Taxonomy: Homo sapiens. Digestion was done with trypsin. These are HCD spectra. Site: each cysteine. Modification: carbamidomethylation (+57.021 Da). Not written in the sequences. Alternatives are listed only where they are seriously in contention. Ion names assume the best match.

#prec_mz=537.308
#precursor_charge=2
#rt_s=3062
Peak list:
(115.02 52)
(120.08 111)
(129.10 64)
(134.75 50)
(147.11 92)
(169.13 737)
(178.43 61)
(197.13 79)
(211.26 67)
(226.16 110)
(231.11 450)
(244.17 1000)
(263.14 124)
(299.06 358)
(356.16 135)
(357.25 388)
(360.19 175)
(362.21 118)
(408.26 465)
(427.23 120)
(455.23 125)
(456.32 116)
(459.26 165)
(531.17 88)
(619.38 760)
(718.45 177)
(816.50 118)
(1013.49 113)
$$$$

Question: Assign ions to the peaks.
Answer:
m/z 120.08: immonium F
m/z 129.10: y1-H2O
m/z 147.11: y1
m/z 169.13: internal PV-CO
m/z 197.13: internal PV
m/z 226.16: y2-H2O
m/z 231.11: a2
m/z 244.17: y2
m/z 263.14: internal VY
m/z 356.16: b3
m/z 357.25: y3
m/z 360.19: internal PVY
m/z 362.21: internal VYV
m/z 408.26: y7++
m/z 427.23: a4
m/z 455.23: b4
m/z 456.32: y4
m/z 459.26: internal PVYV
m/z 619.38: y5
m/z 718.45: y6

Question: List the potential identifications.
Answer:
#1 (pyro)-QFPVYVLPK | 0.99

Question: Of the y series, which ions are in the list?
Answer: y1, y2, y3, y4, y5, y6 and y7.

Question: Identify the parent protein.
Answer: Little elongation complex subunit 2 (ICE2, Q659A1), residues 766 to 774.